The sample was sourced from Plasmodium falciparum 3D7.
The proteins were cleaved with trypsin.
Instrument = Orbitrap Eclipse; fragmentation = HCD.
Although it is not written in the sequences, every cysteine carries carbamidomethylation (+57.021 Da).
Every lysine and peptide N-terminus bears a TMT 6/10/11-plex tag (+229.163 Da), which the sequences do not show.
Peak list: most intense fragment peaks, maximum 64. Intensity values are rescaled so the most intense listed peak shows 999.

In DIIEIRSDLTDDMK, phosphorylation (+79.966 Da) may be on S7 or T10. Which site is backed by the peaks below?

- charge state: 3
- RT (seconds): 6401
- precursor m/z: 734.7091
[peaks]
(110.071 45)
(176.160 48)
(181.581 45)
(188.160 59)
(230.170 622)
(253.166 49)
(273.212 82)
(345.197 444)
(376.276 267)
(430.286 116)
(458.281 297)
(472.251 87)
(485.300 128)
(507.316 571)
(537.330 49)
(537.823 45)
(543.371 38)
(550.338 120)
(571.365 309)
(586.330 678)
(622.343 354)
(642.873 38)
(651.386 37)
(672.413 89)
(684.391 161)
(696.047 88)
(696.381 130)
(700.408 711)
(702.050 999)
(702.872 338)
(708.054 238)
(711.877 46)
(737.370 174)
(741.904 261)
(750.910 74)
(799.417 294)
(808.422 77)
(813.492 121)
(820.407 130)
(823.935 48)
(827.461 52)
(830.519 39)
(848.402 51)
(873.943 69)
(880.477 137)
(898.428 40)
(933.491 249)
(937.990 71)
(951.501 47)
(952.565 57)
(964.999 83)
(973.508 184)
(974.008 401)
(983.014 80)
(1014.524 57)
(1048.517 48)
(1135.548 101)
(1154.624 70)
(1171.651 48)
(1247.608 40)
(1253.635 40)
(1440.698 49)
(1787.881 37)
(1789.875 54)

Result: site T10, DIIEIRSDLT[+79.9663]DDMK. Putting the modification on T10 matches b8++ at 586.330, b9++ at 642.873 and b8 at 1171.651; putting it on S7 does not.

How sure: 99%
Ions assigned:
230.170  cleaved tag
345.197  b1
376.276  y1
430.286  a2
458.281  b2
472.251  internal-IRSD
485.300  b6++
507.316  y2
543.371  a3
571.365  b3
586.330  b8++
622.343  y3
642.873  b9++
672.413  a4
684.391  b10-H3PO4++
700.408  b4
702.050  precursor-H3PO4+++
702.872  y10-H3PO4++
737.370  y4
741.904  b11-H3PO4++
799.417  b12-H3PO4++
813.492  b5
820.407  y5-H3PO4
823.935  y12-H3PO4++
848.402  b12++
880.477  y13-H3PO4++
933.491  y6-H3PO4
952.565  b6-NH3
1048.517  y7-H3PO4
1135.548  y8-H3PO4
1154.624  b8-NH3
1171.651  b8